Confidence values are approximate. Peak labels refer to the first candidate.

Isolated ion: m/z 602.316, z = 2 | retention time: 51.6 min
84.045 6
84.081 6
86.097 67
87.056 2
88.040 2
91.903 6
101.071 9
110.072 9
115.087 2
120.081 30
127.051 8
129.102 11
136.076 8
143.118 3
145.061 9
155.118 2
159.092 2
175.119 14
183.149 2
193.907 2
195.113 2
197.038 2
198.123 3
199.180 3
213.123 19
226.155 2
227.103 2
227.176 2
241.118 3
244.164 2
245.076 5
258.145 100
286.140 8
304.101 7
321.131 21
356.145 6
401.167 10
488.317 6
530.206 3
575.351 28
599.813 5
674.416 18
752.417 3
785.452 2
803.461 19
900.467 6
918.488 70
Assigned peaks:
- y1 +R, 175.12
- y4 +SLL, 488.32
- y5 +S, 575.35
- y6 +V, 674.42
- y7 +E, 803.46
- y8 +D, 918.49
- b2 +[Carbamidomethyl]-DI, 286.14
- b3 +D, 401.17
- b4 +E, 530.21
- y7-18, 785.45
- a1, 145.06
- a2, 258.15
- LL-28 internal, 199.18
- LL internal, 227.18
- DE internal, 245.08
- imm(E-18), 84.05
- imm(L/I), 86.10
- imm(D), 88.04
ID: [Carbamidomethyl]-DIDEVSSLLR - low, 55%; D[Carbamidomethyl]IDEVSSLLR - very low, 15%
Localization is not certain.

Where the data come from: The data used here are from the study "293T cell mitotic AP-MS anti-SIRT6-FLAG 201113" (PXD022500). The biological material was derived from Homo sapiens. Peptides were produced with trypsin as the protease. Recorded with HCD fragmentation (instrument: Q Exactive HF).